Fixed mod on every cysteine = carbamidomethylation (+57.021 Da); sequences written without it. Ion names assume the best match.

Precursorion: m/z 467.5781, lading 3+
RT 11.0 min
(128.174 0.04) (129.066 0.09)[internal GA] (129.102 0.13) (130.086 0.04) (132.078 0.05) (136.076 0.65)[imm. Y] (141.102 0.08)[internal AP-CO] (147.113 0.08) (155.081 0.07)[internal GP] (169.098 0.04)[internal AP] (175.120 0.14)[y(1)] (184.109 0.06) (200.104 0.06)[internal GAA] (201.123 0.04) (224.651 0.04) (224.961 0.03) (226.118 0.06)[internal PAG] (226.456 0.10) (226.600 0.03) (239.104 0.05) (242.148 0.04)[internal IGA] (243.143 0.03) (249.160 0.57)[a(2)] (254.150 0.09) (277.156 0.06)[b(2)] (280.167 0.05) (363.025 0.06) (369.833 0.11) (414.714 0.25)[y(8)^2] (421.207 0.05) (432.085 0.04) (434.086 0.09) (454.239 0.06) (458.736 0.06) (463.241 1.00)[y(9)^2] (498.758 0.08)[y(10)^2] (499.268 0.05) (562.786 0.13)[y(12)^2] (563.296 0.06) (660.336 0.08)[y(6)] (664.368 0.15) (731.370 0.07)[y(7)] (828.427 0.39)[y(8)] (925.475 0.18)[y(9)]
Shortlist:
#1 YIGAAPPAGHGPHR, 99%
Precursor mass error: +1.1 ppm; Explained intensity: 72%; Measured neutral mass: 1399.712 Da

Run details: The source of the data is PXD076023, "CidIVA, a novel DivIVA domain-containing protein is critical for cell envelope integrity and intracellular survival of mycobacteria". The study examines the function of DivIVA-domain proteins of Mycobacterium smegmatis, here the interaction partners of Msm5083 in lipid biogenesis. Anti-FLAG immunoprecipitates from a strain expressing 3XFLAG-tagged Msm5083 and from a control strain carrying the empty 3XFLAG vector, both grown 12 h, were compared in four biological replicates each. Sample conditions: organism: Mycobacterium smegmatis; material: cell lysate immunoprecipitate; treatment: anti-FLAG pull-down; time: 12 h growth. Digestion of the proteins employed trypsin. Instrument used: orbitrap. Fragmentation used: HCD.